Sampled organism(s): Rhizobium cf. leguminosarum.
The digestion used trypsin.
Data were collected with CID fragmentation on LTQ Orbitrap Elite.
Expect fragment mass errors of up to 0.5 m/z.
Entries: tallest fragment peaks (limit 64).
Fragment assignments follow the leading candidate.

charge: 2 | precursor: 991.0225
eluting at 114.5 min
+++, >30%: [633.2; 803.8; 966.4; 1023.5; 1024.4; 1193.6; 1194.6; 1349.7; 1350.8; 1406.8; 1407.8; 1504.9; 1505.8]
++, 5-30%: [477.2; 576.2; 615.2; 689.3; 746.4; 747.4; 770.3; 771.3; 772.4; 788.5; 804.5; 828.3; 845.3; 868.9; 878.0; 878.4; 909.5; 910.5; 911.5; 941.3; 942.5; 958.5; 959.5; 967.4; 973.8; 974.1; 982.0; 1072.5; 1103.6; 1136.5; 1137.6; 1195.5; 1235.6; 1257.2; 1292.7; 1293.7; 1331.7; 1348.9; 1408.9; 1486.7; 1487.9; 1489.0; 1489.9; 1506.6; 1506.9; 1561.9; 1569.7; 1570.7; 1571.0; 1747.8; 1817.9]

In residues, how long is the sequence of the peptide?
21 residues.

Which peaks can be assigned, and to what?
y_5 477.2 | y_6 576.2 | b_6-NH3 or y_7-H2O 615.2 | y_7 633.2 | b_7 689.3 | y_8 746.4 | y_8 M+1 747.4 | b_8-H2O 770.3 | b_8-NH3 771.3 | b_8-NH3 M+1 772.4 | b_8 788.5 | b_9-NH3 828.3 | b_9 845.3 | y_19 2+ 878.4 | y_9 909.5 | b_10 958.5 | b_10 M+1 959.5 | y_10 966.4 | y_10 M+1 967.4 | prec-H2O 2+ 982.0 | y_11 1023.5 | y_11 M+1 1024.4 | b_12 1072.5 | y_12 1136.5 | y_13 1193.6 | y_13 M+1 1194.6 | b_13 1235.6 | y_14 1292.7 | y_14 M+1 1293.7 | b_14-NH3 or y_15-H2O 1331.7 | y_15 1349.7 | y_15 M+1 1350.8 | y_16 1406.8 | y_16 M+1 1407.8 | b_16-H2O 1486.7 | b_16 1504.9 | b_16 M+1 1505.8 | b_17 1561.9 | y_17 1569.7 | y_17 M+1 1570.7 | b_19 1747.8 | b_20-NH3 1817.9

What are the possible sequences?
IINAYGGVGLGGYLGVGGESK (prob. 0.99)